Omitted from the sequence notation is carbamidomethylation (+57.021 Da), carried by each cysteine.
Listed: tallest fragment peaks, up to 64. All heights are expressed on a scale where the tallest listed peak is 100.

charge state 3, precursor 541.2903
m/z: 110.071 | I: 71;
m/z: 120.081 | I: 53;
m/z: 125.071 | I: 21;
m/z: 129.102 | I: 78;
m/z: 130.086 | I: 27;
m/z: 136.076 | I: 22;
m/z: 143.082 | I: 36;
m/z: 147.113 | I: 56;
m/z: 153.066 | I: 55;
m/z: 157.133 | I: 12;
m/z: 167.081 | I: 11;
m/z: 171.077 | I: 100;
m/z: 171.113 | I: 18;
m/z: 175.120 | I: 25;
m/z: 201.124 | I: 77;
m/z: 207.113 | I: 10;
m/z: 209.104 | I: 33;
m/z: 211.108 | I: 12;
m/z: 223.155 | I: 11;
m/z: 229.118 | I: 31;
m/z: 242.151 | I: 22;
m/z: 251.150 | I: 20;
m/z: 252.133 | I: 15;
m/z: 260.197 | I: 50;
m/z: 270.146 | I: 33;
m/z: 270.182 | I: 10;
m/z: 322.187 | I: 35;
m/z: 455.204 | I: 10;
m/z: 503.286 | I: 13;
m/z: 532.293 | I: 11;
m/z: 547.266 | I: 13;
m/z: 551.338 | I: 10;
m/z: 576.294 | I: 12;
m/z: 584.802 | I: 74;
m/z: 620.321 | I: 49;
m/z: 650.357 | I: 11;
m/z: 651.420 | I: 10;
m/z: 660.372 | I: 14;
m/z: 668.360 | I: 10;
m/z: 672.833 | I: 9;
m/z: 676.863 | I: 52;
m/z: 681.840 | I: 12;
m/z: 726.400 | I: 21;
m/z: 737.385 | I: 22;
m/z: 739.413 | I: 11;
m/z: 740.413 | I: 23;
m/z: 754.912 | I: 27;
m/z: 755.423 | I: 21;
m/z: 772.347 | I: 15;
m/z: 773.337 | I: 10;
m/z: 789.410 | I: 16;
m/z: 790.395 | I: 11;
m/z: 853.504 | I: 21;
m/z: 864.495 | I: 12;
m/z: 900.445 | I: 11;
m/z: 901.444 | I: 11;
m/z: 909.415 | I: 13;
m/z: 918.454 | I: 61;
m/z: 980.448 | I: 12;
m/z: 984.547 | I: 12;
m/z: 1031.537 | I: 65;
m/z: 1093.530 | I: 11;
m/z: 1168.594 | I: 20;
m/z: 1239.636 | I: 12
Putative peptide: [Acetyl]-AGVLAHLEEERDLK, very likely, 85% or something else, long shot, 15%
Modified residues: acetylation on the N-terminus
Elemental formula: C70H116N20O24
Monoisotopic mass: 1620.8471 Da
Mass error: +1.2 ppm
Intensity explained: 72%
Explained peaks:
ion	m/z
immonium H	110.07
y1-H2O	129.10
y1-NH3	130.09
a2	143.08
y1	147.11
b2-H2O	153.07
b2	171.08
internal DL-CO	201.12
internal AH	209.10
internal HL-CO	223.16
internal DL	229.12
a3	242.15
internal HL	251.15
b3-H2O	252.13
y2	260.20
b3	270.15
internal GVL	270.18
internal LAH	322.19
y9-NH3^2+	576.29
y9^2+	584.80
y10^2+	620.32
y5	660.37
b12-H2O^2+	672.83
y11^2+	676.86
b12^2+	681.84
y12^2+	726.40
y13^2+	754.91
y6	789.41
y7-H2O	900.45
y7-H2O iso1	901.44
y7	918.45
y8	1031.54
y9	1168.59
y10	1239.64

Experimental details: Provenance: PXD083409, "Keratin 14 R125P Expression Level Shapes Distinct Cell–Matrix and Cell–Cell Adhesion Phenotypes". The sample derives from Homo sapiens. Sample details: material: integrin adhesion complexes from keratinocytes; time: 72 h culture; extract: DTBP-crosslinked integrin adhesion complex isolation, in-gel trypsin digestion. Protease used: trypsin. Data acquired on Q Exactive HF.